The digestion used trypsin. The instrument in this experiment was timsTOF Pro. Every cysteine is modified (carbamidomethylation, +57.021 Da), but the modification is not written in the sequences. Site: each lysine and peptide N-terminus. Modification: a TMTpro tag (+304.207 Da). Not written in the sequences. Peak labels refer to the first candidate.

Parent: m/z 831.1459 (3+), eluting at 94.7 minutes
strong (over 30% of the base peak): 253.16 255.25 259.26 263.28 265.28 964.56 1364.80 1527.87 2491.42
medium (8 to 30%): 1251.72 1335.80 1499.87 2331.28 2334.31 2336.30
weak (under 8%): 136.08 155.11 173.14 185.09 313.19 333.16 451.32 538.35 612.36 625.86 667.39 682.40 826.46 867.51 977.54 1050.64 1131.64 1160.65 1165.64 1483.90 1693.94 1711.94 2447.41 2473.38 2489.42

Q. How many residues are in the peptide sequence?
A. 14 residues in total.

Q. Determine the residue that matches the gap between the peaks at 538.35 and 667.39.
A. The gap is 129.04, which matches glutamate (E), residue mass 129.04.

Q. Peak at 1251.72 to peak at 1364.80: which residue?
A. They sit 113.08 apart, and that matches leucine or isoleucine (L/I) (residue mass 113.08).

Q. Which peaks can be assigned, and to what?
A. 451.32 y1 | 538.35 y2 | 667.39 y3 | 867.51 y5 | 964.56 y6 | 1050.64 b4 | 1251.72 b6 | 1364.80 b7 | 1527.87 b8 | 1711.94 b10 | 977.54 b12²⁺ | 1693.94 b10-H2O | 1499.87 a8 | 2491.42 precursor | 136.08 Y immonium

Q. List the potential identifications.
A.
#1 TKPDSNLYPSIESK - 99%

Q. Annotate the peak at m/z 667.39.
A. mz=667.39; ion=y3; description=the last 3 residues (ESK), charge 1+